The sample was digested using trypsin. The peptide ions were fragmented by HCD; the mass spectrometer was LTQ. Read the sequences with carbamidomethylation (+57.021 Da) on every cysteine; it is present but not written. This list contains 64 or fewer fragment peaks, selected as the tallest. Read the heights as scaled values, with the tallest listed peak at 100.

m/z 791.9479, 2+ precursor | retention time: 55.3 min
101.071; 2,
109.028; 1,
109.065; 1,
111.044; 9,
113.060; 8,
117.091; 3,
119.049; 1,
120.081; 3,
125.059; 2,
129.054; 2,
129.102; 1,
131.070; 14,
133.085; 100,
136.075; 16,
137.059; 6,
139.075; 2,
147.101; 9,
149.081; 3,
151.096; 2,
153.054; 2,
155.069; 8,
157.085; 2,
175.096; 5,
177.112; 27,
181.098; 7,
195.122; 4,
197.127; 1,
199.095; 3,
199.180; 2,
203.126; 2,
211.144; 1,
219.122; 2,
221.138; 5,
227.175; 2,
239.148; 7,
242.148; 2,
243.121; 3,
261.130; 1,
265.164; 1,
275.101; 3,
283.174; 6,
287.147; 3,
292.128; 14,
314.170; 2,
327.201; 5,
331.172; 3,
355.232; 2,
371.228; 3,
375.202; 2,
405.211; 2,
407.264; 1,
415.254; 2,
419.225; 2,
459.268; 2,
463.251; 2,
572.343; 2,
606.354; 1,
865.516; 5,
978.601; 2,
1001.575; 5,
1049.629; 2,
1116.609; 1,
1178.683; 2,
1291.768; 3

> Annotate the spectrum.
| m/z | ion |
|---|---|
| 407.264 | y3 +LFK |
| 865.516 | y7 |
| 978.601 | y8 +L |
| 1049.629 | y9 +A |
| 1178.683 | y10 +E |
| 1291.768 | y11 +I |
| 292.128 | b2 +YQ |
| 405.211 | b3 +I |
| 129.102 | y1-H2O |
| 275.101 | b2-NH3 |
| 101.071 | imm Q |
| 120.081 | imm F |
| 136.075 | imm Y |

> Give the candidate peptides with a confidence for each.
YQIEALPTFILFK
Assignment confidence: 99%

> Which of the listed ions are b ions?
b2 and b3.

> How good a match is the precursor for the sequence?
Theory gives m/z 791.9476; the error is then +0.4 ppm.

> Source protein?
Thioredoxin Y2, chloroplastic (At1g43560, Q8L7S9), residues 126 to 138 (shared; other genes: 2).